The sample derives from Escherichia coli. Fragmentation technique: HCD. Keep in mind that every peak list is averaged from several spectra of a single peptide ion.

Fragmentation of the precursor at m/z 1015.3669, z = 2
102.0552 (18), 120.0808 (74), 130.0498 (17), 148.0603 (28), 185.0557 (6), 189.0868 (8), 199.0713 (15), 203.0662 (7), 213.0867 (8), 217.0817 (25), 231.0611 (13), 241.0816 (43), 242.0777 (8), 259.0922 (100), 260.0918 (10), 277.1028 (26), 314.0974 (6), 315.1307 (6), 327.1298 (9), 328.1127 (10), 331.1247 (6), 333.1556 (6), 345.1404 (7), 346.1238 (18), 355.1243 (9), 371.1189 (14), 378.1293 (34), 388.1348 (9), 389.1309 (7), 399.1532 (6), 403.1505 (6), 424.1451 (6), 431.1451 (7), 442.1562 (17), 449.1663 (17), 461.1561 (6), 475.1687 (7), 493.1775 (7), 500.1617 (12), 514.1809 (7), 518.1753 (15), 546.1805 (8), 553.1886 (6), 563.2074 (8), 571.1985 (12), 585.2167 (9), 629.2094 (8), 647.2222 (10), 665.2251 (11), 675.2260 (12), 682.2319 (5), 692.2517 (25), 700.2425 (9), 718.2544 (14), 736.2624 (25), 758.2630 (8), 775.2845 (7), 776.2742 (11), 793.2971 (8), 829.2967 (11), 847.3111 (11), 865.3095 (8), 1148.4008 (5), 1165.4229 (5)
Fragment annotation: 102.0552 (imm E), 120.0808 (imm F), 130.0498 (y(1)-H2O), 148.0603 (y(1)), 189.0868 (int(SE-CO)), 199.0713 (int(SE-H2O)), 203.0662 (a(2)), 217.0817 (int(SE)), 231.0611 (b(2)), 242.0777 (int(GDS-H2O)), 259.0922 (y(2)-H2O), 260.0918 (int(GDS)), 277.1028 (y(2)), 315.1307 (int(ANE)), 327.1298 (int(NET-H2O)), 328.1127 (int(SEE-H2O)), 331.1247 (int(AGDS)), 333.1556 (int(FAN)), 345.1404 (int(NET)), 346.1238 (int(SEE)), 378.1293 (b(3)), 388.1348 (y(3)-H2O), 389.1309 (int(GDSE)), 403.1505 (int(TADD)), 431.1451 (int(DDAE)), 449.1663 (b(4)), 461.1561 (int(DSEE)), 475.1687 (y(4)-H2O), 493.1775 (y(4)), 546.1805 (b(5)-NH3), 563.2074 (b(5)), 665.2251 (y(6)), 675.2260 (b(6)-NH3), 692.2517 (b(6)), 718.2544 (y(7)-H2O), 736.2624 (y(7)), 775.2845 (b(7)-H2O), 776.2742 (b(7)-NH3), 793.2971 (b(7)), 847.3111 (b(8)-NH3), 865.3095 (y(8)), 1148.4008 (b(11)-NH3), 1165.4229 (b(11))
Possible sequences: {"DDFANETADDAEAGDSEEE": "99%"}
Calculated mass: 2028.7192 Da
Explained intensity: 74%
Backbone bonds with an ion: 12 of 18
Order not fixed by the main ion series: A8-A11, G14-D15, S16-E17